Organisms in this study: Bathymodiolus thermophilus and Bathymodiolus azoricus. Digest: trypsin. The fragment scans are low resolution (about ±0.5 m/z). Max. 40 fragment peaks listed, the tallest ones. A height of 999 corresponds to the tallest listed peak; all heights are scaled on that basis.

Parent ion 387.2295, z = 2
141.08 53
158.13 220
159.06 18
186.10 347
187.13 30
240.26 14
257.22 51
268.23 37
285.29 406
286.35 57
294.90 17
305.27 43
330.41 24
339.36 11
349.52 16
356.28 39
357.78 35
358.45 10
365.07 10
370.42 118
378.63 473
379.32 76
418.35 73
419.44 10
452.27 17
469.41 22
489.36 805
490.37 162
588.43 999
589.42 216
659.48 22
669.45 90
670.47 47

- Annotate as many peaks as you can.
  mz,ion
305.27,y3 +SAK
418.35,y4 +L
489.36,y5 +A
588.43,y6 +V
659.48,y7 +A
330.41,y7++
186.10,b2 +NA
285.29,b3 +V
356.28,b4 +A
469.41,b5 +L
268.23,b3-NH3
158.13,a2
257.22,a3
378.63,precursor-H2O++
419.44,y4 isotope
490.37,y5 isotope
589.42,y6 isotope

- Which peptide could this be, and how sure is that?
  * NAVALSAK | 0.99

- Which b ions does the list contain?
  b2, b3, b4 and b5.